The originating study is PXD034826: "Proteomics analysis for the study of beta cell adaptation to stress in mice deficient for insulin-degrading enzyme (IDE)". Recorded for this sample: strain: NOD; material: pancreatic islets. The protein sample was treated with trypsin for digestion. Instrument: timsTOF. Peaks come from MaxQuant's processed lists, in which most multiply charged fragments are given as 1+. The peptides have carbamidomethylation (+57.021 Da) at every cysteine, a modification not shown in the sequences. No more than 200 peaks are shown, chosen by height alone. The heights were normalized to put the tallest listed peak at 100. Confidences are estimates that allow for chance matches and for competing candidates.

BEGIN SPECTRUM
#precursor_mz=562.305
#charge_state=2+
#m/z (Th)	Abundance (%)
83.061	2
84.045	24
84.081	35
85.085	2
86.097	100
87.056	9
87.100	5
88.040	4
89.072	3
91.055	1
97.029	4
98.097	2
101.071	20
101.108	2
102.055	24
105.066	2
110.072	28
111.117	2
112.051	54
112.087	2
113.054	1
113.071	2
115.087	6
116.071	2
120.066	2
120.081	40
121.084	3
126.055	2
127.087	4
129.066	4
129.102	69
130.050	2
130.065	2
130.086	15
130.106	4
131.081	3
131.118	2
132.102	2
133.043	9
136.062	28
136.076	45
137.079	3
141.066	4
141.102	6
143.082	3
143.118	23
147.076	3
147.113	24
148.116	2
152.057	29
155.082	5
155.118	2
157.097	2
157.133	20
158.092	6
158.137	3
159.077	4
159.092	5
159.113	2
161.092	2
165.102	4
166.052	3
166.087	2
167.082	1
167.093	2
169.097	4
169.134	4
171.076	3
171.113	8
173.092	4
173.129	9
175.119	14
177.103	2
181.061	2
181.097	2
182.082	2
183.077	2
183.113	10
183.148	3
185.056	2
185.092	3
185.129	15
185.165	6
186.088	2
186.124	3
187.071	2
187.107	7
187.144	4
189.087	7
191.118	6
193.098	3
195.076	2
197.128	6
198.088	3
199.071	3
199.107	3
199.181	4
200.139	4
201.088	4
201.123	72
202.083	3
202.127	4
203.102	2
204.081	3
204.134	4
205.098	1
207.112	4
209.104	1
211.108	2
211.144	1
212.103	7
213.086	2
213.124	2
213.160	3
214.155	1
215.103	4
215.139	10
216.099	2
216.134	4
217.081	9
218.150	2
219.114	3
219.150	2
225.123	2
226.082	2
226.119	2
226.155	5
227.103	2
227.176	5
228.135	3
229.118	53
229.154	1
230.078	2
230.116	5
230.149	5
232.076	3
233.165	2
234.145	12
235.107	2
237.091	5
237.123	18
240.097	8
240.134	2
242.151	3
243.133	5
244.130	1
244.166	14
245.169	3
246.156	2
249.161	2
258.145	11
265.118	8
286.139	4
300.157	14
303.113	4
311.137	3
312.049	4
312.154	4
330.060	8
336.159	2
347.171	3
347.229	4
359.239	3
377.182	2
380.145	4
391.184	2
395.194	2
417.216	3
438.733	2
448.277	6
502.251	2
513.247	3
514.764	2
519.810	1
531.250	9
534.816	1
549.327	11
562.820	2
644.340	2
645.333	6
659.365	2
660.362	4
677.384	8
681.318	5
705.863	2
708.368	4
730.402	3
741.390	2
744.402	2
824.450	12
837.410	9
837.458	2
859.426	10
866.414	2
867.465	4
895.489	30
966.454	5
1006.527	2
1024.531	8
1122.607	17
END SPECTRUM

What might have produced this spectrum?
VEAFQTTISK
Match confidence: confident, 99%
Other contenders: -

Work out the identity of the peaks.
86.097 (imm(L/I)); 201.123 (a2); 129.102 (y1-H2O); 229.118 (b2); 120.081 (imm(F)); 84.081 (imm(K-NH3)); 895.489 (y8); 147.113 (y1); 84.045 (imm(E-H2O)); 102.055 (imm(E)); 101.071 (imm(Q)); 130.086 (y1-NH3); 300.157 (b3); 824.450 (y7); 234.145 (y2); 549.327 (y5); 1024.531 (y9); 677.384 (y6); 448.277 (y4); 87.100 (imm(L/I) isotope); 202.127 (a2 isotope); 216.134 (y2-H2O); 347.229 (y3); 660.362 (y6-NH3); 121.084 (imm(F) isotope); 347.171 (int(AFQ)); 1006.527 (y9-H2O); 101.108 (imm(K)); 148.116 (y1 isotope); 211.108 (b2-H2O); 85.085 (imm(K-NH3) isotope); 377.182 (int(FQT))

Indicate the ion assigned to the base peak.
m/z 86.097, ion imm(L/I), the immonium ion of leucine or isoleucine.

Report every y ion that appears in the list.
y1, y2, y3, y4, y5, y6, y7, y8 and y9.